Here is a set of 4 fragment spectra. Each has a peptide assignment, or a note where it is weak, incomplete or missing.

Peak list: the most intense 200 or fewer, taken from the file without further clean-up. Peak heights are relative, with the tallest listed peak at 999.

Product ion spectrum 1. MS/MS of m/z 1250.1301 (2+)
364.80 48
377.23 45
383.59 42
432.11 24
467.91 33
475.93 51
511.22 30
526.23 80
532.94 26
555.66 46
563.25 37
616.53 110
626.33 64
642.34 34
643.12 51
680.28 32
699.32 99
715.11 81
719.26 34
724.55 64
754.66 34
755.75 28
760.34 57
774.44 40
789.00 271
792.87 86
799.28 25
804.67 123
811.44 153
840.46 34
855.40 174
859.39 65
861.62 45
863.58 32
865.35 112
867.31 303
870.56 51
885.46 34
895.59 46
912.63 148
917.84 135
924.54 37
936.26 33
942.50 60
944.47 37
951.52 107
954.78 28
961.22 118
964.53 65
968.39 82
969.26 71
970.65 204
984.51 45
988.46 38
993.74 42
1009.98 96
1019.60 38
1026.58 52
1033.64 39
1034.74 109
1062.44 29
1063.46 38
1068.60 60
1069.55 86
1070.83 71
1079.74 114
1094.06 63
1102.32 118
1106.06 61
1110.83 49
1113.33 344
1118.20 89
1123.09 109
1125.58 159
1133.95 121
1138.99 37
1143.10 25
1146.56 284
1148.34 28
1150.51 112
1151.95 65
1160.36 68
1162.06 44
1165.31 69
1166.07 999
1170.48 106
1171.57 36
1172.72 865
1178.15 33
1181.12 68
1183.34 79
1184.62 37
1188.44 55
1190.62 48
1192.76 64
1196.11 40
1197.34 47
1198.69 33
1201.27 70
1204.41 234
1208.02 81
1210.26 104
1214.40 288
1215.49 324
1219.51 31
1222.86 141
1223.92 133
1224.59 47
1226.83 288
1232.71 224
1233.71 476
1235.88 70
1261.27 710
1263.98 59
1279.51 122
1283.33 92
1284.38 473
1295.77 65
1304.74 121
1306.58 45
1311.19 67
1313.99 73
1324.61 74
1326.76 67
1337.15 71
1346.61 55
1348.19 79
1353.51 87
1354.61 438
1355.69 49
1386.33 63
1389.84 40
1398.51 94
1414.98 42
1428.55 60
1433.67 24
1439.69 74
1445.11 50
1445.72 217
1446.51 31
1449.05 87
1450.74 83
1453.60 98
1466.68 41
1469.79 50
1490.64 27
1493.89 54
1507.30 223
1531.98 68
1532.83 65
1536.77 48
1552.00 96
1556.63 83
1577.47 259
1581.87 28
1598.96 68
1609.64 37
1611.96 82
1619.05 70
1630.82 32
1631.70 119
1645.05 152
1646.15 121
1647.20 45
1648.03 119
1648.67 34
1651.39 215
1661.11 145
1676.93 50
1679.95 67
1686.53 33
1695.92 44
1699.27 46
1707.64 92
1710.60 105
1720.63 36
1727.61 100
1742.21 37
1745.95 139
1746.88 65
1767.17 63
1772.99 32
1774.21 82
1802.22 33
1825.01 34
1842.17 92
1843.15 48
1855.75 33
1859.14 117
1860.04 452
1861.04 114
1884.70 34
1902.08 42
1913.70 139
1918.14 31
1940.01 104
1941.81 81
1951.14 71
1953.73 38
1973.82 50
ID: FLALDPAAAYITGQVLTIDGGM[+15.9949]VM[+15.9949]
Probability: 60%
Matched peaks:
y5 526.23
y8 855.40
b9 870.56
y9 968.39
b10 1033.64
b11 1146.56
b13 1304.74
y13 1353.51
y14 1466.68
b15 1531.98
b15 iso1 1532.83
b16 1645.05
b16 iso1 1646.15
b17 1745.95
b17 iso1 1746.88
y18-H2O 1825.01
b18-NH3 1842.17
b18-NH3 iso1 1843.15
b18 1859.14
y19 1940.01

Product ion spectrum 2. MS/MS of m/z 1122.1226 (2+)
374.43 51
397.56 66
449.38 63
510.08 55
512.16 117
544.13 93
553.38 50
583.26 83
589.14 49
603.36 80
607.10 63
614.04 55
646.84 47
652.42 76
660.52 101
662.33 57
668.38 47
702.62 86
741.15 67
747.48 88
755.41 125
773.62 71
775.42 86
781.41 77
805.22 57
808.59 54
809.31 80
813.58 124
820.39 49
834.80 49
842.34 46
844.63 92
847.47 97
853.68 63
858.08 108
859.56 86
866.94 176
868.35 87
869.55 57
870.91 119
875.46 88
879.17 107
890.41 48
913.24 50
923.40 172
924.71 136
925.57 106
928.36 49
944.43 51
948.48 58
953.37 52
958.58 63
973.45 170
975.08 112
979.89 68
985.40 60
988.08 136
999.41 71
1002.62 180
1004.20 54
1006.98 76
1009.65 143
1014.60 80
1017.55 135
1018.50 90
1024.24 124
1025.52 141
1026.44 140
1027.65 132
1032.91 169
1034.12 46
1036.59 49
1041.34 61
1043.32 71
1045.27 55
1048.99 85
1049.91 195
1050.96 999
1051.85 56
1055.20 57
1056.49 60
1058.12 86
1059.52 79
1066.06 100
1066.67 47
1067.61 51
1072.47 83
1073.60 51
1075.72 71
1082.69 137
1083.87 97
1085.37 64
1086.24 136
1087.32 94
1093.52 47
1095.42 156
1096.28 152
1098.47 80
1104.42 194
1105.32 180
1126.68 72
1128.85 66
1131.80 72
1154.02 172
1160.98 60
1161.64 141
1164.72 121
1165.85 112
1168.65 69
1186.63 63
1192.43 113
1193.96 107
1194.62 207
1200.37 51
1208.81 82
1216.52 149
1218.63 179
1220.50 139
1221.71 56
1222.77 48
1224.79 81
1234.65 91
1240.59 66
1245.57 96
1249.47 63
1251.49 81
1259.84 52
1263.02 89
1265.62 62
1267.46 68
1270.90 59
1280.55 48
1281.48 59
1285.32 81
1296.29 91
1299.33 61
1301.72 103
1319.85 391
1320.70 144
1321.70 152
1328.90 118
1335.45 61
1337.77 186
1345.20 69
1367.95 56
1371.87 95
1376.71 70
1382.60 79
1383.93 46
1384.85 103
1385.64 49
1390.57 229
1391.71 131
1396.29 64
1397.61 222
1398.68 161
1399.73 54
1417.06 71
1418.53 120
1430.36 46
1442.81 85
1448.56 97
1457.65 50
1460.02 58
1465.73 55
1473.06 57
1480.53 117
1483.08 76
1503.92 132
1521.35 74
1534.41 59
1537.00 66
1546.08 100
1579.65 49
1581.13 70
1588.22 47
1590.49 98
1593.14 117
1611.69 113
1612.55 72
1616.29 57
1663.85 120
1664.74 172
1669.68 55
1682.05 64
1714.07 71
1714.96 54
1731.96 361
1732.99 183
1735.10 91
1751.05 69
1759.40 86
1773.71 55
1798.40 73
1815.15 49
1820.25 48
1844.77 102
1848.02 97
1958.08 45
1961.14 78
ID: ILVADPMLATGGTMVATIDLLK
Probability: 90%
Share of listed intensity explained: 15%
Matched peaks:
b5 512.16
y13++ 660.52
y7-H2O 755.41
y7 773.62
b10 1025.52
b11 1082.69
b11 iso1 1083.87
y10 1104.42
y11 1161.64
y12 1218.63
b13 1240.59
y13 1319.85
y13 iso1 1320.70
y14 1390.57
y14 iso1 1391.71
y15 1503.92
y17 1731.96
y17 iso1 1732.99

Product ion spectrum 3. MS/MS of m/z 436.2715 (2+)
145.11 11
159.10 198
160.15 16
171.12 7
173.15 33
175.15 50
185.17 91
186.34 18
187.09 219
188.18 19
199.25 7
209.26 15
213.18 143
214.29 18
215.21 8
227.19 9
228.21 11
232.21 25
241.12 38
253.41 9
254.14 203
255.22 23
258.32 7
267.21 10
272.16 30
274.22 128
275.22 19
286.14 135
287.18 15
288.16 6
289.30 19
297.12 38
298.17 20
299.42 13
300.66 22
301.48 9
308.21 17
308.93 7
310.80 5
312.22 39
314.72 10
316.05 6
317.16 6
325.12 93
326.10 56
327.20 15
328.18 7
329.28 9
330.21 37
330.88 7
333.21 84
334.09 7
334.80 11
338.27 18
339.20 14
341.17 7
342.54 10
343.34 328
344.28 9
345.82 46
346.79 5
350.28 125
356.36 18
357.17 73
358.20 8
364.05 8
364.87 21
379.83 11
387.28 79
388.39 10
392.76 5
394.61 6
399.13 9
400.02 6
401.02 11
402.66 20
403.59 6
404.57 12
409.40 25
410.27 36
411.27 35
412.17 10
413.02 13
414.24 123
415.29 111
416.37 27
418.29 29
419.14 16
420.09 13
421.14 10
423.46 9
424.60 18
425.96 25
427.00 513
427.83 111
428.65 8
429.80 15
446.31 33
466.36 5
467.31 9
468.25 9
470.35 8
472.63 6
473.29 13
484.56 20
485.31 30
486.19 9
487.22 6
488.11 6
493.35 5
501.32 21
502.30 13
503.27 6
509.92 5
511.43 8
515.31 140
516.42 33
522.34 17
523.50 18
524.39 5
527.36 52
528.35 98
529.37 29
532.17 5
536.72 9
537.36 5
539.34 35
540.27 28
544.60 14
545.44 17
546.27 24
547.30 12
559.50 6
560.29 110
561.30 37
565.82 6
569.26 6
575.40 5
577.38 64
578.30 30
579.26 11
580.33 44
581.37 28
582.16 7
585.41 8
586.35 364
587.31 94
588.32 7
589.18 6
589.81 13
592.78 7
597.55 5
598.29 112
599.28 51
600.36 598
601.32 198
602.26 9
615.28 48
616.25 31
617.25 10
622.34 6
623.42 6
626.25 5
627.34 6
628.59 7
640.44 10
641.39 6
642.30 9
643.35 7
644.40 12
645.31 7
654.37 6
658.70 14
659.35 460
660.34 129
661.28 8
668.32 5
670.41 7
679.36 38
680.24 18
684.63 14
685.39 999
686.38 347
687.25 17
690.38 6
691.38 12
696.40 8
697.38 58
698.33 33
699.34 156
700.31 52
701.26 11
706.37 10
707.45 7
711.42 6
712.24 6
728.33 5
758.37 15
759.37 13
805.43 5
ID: SVVAQLVR
Probability: 99%
Share of listed intensity explained: 44%
Matched peaks:
a2 159.10
y1 175.15
b2 187.09
y2 274.22
b3 286.14
y6++ 343.34
b4 357.17
b4 iso1 358.20
y3 387.28
y3 iso1 388.39
precursor-H2O++ 427.00
b5 485.31
b5 iso1 486.19
y4 515.31
y4 iso1 516.42
b6-H2O 580.33
y5 586.35
y5 iso1 587.31
b6 598.29
b6 iso1 599.28
b7-H2O 679.36
b7-H2O iso1 680.24
y6 685.39
y6 iso1 686.38
b7 697.38
b7 iso1 698.33

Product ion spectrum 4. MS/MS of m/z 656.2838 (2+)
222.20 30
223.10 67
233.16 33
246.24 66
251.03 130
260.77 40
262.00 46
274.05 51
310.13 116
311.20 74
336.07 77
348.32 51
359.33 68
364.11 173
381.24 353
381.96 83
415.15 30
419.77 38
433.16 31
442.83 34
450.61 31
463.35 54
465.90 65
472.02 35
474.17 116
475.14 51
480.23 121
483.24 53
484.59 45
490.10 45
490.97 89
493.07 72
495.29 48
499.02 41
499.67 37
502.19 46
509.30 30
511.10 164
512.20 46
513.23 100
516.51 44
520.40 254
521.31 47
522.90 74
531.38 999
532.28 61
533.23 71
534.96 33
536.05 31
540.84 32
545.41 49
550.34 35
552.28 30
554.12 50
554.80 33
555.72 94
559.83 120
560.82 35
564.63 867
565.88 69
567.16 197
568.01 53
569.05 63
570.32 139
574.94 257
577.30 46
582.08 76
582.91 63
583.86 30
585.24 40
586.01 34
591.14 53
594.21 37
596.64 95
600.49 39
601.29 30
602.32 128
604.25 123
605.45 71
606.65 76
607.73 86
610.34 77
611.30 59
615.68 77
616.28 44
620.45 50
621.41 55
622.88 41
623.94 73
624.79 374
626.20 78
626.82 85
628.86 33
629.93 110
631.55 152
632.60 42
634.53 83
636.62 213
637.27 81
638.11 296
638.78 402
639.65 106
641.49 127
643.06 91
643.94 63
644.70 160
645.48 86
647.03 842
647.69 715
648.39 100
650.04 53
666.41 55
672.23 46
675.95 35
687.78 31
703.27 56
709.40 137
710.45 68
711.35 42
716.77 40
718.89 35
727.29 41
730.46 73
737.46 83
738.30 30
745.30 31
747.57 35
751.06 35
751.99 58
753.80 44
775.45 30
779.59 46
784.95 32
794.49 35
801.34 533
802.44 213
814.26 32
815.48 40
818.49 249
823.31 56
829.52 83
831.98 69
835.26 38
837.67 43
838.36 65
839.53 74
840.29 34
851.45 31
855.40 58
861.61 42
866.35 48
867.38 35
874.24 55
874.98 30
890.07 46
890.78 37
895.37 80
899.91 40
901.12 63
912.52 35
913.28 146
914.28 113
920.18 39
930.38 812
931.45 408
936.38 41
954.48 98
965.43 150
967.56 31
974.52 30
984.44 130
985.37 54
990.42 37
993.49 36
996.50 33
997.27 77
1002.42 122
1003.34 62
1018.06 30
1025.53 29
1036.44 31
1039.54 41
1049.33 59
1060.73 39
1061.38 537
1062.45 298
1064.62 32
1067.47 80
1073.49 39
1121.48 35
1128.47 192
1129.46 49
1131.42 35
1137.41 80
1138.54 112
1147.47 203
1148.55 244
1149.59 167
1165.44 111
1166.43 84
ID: YSMEM[+15.9949]SSVAYK
Probability: 99%
Share of listed intensity explained: 38%
Matched peaks:
a2 223.10
b2 251.03
y2 310.13
b3-H2O or y3-NH3 364.11
y3 381.24
b3 381.96
y4 480.23
b4 511.10
b4 iso1 512.20
y9++ 531.38
y5 567.16
y5 iso1 568.01
y10++ 574.94
y6-NH3 637.27
precursor-H2O++ 647.03
b6 745.30
y7 801.34
y7 iso1 802.44
b7-H2O 814.26
b8-H2O or y8-NH3 913.28
y8 930.38
y8 iso1 931.45
b9-H2O 984.44
b9-H2O iso1 985.37
b9 1002.42
b9 iso1 1003.34
y9 1061.38
y9 iso1 1062.45
b10-H2O 1147.47
y10 1148.55
y10 iso1 1149.59
b10 1165.44
b10 iso1 1166.43

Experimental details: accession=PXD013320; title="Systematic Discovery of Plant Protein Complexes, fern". The analysed material came from Ceratopteris richardii. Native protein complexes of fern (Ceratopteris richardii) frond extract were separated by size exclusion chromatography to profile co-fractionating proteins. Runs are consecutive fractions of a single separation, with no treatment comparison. Frozen fronds powdered, extracted in Tris/NaCl/NP40 buffer, fractionated by SEC (BioSep SEC-s4000), SP3 bead digestion with trypsin, C18 desalting, Orbitrap Fusion data-dependent CID, 75 min gradient. The sample: run type: fraction series; material: frond extract; extract: native extract, size exclusion chromatography. Enzyme used for proteolysis: trypsin. The data come from Orbitrap Fusion. Fragment m/z values are accurate only to about 0.5.